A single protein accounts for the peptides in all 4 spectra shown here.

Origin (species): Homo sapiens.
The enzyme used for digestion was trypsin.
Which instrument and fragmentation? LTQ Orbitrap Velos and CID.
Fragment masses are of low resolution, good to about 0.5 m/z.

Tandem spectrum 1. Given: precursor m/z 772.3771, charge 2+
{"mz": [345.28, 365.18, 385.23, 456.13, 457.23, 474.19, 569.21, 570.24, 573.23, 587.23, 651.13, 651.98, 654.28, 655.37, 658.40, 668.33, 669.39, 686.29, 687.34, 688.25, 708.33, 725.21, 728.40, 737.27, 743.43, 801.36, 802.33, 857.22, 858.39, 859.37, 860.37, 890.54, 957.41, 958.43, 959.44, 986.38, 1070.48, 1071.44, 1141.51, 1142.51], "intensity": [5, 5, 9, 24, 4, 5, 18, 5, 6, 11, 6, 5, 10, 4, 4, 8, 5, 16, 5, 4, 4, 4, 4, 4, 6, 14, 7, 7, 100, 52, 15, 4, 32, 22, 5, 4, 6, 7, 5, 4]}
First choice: EIC[+57.0215]ALVGFC[+57.0215]DEVK[+4.0251]
Estimated confidence: 99%
Fragment annotation: 654.28 -> y5 | 801.36 -> y6 | 858.39 -> y7 | 957.41 -> y8 | 1070.48 -> y9 | 1141.51 -> y10 | 474.19 -> b4 | 587.23 -> b5 | 686.29 -> b6 | 743.43 -> b7 | 890.54 -> b8 | 385.23 -> b3-H2O | 456.13 -> b4-H2O | 569.21 -> b5-H2O | 668.33 -> b6-H2O | 658.40 -> a6 | 457.23 -> b4-H2O isotope | 655.37 -> y5 isotope | 669.39 -> b6-H2O isotope | 687.34 -> b6 isotope | 802.33 -> y6 isotope | 859.37 -> y7 isotope | 958.43 -> y8 isotope | 1142.51 -> y10 isotope

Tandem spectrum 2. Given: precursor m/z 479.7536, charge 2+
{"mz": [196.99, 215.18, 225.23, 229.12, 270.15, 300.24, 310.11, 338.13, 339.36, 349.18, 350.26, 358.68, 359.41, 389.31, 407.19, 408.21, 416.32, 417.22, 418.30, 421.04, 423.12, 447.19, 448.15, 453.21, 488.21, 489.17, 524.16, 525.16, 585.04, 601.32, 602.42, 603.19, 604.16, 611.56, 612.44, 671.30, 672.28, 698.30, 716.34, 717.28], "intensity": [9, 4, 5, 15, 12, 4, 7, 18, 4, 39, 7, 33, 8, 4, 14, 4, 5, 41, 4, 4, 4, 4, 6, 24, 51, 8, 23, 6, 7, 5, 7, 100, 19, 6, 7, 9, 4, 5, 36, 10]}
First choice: EILDAFDK[+8.0142]
Estimated confidence: 99%
Fragment annotation: 270.15 -> y2 | 417.22 -> y3 | 488.21 -> y4 | 603.19 -> y5 | 716.34 -> y6 | 358.68 -> y6²⁺ | 698.30 -> y6-H2O | 225.23 -> b2-H2O | 338.13 -> b3-H2O | 453.21 -> b4-H2O | 524.16 -> b5-H2O | 671.30 -> b6-H2O | 215.18 -> a2 | 418.30 -> y3 isotope | 489.17 -> y4 isotope | 525.16 -> b5-H2O isotope | 604.16 -> y5 isotope | 672.28 -> b6-H2O isotope | 717.28 -> y6 isotope

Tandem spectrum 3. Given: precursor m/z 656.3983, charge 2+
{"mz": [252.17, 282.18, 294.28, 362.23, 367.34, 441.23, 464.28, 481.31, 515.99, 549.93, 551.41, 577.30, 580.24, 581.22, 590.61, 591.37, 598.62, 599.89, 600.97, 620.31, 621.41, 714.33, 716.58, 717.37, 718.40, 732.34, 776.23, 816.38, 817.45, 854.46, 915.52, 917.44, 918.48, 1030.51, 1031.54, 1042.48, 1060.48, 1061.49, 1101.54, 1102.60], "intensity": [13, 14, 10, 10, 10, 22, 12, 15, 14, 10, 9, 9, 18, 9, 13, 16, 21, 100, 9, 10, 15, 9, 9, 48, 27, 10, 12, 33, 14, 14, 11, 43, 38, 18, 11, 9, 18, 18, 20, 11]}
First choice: LPALTVHVTQPK[+8.0142]
Estimated confidence: 99%
Fragment annotation: 252.17 -> y2 | 481.31 -> y4 | 580.24 -> y5 | 717.37 -> y6 | 816.38 -> y7 | 917.44 -> y8 | 1030.51 -> y9 | 515.99 -> y9²⁺ | 1101.54 -> y10 | 551.41 -> y10²⁺ | 599.89 -> y11²⁺ | 282.18 -> b3 | 732.34 -> b7 | 1060.48 -> b10 | 362.23 -> y3-H2O | 577.30 -> b6-H2O | 714.33 -> b7-H2O | 1042.48 -> b10-H2O | 581.22 -> y5 isotope | 718.40 -> y6 isotope | 817.45 -> y7 isotope | 1031.54 -> y9 isotope | 1102.60 -> y10 isotope

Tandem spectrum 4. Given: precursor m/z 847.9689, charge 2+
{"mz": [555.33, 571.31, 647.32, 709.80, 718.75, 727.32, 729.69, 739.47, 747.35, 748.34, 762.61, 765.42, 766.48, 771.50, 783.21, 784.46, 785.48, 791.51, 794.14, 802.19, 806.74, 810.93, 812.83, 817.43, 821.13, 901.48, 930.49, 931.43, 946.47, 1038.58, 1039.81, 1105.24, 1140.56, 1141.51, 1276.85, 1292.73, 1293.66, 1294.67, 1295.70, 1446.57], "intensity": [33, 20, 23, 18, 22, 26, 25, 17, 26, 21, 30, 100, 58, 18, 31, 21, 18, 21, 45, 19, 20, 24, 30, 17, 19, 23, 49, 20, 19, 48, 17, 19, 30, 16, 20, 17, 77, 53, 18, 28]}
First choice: IGAC[+57.0215]PSAHK[+8.0142]PLLGTEK[+8.0142]
Estimated confidence: 99%
Fragment annotation: 555.33 -> y5 | 765.42 -> y7 | 901.48 -> y8 | 1038.58 -> y9 | 1293.66 -> y12 | 727.32 -> y13²⁺ | 791.51 -> y15²⁺ | 930.49 -> b9 | 1140.56 -> b11 | 747.35 -> y7-H2O | 1292.73 -> b13-H2O | 766.48 -> y7 isotope | 931.43 -> b9 isotope | 1141.51 -> b11 isotope | 1294.67 -> y12 isotope

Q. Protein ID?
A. Prosaposin (PSAP, P07602).

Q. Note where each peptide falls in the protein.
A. EICALVGFCDEVK (263-275), EILDAFDK (337-344), LPALTVHVTQPK (393-404), IGACPSAHKPLLGTEK (479-494).

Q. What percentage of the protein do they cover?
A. Coverage = 49/524 residues = 9%.